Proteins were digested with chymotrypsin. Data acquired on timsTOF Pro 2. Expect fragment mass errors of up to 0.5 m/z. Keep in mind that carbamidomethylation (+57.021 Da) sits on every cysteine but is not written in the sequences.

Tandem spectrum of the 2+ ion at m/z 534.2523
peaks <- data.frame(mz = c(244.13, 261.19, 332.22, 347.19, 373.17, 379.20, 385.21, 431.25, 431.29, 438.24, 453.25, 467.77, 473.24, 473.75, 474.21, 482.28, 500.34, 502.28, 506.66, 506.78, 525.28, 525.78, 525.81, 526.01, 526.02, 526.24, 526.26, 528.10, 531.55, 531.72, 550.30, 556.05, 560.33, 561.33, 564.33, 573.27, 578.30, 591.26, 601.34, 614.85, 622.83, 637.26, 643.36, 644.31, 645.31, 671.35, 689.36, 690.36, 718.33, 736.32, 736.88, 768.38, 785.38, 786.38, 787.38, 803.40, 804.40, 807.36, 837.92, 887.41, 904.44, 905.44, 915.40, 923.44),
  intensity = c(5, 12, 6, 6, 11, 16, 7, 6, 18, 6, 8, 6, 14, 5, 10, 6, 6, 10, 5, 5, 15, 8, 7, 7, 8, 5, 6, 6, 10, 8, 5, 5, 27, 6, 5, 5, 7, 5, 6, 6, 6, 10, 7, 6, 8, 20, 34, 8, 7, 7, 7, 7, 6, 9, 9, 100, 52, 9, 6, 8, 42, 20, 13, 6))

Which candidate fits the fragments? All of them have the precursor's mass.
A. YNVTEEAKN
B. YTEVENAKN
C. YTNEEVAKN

Choice C, YTNEEVAKN. Counting the matched b and y ions gives 6 for A, 7 for B and 12 for C.

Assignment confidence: 0.99
Fragment annotation:
261.19	y2
332.22	y3
431.29	y4
560.33	y5
689.36	y6
803.40	y7
904.44	y8
379.20	b3
637.26	b5
736.32	b6
807.36	b7
244.13	y2-NH3
671.35	y6-H2O
785.38	y7-H2O
786.38	y7-NH3
887.41	y8-NH3
718.33	b6-H2O
525.28	p-H2O²⁺
561.33	y5 M+1
690.36	y6 M+1
804.40	y7 M+1
905.44	y8 M+1